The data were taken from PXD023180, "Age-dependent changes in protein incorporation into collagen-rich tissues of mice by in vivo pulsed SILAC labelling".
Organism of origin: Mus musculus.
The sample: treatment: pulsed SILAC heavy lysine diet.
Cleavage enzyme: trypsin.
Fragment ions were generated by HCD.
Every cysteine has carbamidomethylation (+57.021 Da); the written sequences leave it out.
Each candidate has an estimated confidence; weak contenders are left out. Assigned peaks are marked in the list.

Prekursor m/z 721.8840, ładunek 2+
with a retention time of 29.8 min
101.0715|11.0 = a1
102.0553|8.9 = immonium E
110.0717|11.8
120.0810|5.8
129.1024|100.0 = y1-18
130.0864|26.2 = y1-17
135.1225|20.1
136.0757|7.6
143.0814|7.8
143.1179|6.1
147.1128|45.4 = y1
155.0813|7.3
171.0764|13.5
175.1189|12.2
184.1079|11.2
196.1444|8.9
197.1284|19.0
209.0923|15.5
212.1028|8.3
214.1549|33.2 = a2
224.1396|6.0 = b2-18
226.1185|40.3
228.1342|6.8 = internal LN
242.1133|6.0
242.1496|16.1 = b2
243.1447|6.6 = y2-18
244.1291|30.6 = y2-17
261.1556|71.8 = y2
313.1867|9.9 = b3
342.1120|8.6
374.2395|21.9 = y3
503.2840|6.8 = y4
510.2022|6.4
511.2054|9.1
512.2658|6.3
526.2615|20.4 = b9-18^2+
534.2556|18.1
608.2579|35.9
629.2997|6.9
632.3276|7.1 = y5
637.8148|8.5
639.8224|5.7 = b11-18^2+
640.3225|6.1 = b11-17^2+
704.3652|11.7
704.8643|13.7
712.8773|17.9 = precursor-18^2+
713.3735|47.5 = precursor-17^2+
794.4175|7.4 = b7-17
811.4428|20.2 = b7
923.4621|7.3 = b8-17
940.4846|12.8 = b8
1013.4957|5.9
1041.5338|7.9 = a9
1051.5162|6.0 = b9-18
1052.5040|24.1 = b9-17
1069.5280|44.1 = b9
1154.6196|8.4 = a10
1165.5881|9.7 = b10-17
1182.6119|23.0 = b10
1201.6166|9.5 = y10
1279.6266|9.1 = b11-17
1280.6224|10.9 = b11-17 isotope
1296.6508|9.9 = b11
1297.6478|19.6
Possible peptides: {"QLAIRNDEELNK": "99%"}
Modified residues: none
Calculated mass: 1441.7525 Da
Explained intensity: 67%